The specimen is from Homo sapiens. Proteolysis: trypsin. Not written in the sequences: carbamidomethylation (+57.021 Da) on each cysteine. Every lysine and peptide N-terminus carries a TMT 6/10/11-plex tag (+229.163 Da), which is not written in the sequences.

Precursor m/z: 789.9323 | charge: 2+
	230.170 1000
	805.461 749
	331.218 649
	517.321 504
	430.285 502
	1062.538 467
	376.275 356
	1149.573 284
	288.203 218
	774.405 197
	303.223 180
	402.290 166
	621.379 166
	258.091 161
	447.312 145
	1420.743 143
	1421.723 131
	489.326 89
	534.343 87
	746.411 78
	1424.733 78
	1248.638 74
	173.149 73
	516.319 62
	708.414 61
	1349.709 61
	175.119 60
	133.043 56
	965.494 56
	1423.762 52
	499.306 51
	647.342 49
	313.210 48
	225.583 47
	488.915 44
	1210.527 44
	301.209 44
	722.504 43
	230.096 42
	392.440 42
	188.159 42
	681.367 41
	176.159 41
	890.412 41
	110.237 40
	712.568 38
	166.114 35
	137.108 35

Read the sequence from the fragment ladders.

Since the precursor at m/z 789.9323 has charge 2+, its neutral mass is 1577.850 Da.

Stepping through the y ions from the C-terminus, beginning from water plus a proton (19.018):
y1 376.275: +357.257 = K(+229.16)
y2 447.312: +71.037 = A
y3 534.343: +87.031 = S
y4 621.379: +87.036 = S
y5 708.414: +87.035 = S
y6 805.461: +97.047 = P
y7 965.494: +160.033 = C(+57.02)
y8 1062.538: +97.044 = P
y9 1149.573: +87.035 = S
y10 1248.638: +99.065 = V
From: last y ion; to: whole peptide (MH+); difference: 330.22 = T with the terminal +229.16

The b ladder begins at 1.007 (a proton) and is read from the N-terminus:
b1 331.218: +330.211 = T with the terminal +229.16
b2 430.285: +99.067 = V
b3 517.321: +87.036 = S
b5 774.405: +257.084 = a gap that fits C(+57.02) + P, or E + Q (order open)

The spectrum matches TVSPCPSSSAK, whose calculated mass is 1577.849 Da.

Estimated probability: 0.99
Peak identities: immonium C(cam) 133.043 | internal PC-CO 230.096 | intact tag 230.170 | internal PC 258.091 | a1 303.223 | b1 331.218 | y1 376.275 | a2 402.290 | b2 430.285 | y2 447.312 | a3 489.326 | b3-H2O 499.306 | b3 517.321 | y3 534.343 | y4 621.379 | y5 708.414 | a5 746.411 | b5 774.405 | y6 805.461 | y7 965.494 | y8 1062.538 | y9 1149.573 | y10 1248.638